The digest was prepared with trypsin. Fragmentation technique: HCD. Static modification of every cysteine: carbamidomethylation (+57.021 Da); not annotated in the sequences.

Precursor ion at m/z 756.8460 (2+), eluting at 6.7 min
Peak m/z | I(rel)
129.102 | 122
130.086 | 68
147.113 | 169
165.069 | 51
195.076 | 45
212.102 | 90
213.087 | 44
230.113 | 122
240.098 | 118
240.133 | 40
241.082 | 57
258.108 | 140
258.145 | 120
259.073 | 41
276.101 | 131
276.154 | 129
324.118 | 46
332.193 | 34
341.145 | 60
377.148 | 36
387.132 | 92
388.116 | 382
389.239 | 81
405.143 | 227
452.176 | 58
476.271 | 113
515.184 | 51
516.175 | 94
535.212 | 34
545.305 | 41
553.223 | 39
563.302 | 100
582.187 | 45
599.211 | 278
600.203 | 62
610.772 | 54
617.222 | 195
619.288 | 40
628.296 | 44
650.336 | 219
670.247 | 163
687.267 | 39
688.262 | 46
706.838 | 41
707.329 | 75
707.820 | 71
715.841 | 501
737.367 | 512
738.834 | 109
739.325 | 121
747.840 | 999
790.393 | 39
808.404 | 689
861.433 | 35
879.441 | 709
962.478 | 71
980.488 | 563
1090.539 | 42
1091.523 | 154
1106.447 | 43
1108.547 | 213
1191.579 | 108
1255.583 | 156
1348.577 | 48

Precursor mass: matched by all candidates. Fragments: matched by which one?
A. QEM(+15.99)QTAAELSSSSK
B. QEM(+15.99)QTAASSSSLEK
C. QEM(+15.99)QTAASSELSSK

Candidate B, QEM(+15.99)QTAASSSSLEK.

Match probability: 0.99
Fragment ions:
y1	147.113
y2	276.154
y3	389.239
y4	476.271
y5	563.302
y6	650.336
y7	737.367
y8	808.404
y9	879.441
y10	980.488
y11	1108.547
y12	1255.583
y12²⁺	628.296
b2	258.108
b3	405.143
y1-H2O	129.102
y1-NH3	130.086
y2-H2O	258.145
y8-H2O	790.393
y9-H2O	861.433
y10-H2O	962.478
y11-H2O	1090.539
y11-NH3	1091.523
y12-CH4SO	1191.579
y12-H2O²⁺	619.288
b2-H2O	240.098
b2-NH3	241.082
b3-CH4SO	341.145
b3-H2O	387.132
b3-NH3	388.116
b4-NH3	516.175
b5-NH3	617.222
b6-NH3	688.262
b11-H2O	1106.447
b13-H2O	1348.577
a2	230.113
a3	377.148
p-H2O²⁺	747.840
int. M(+15.99)Q	276.101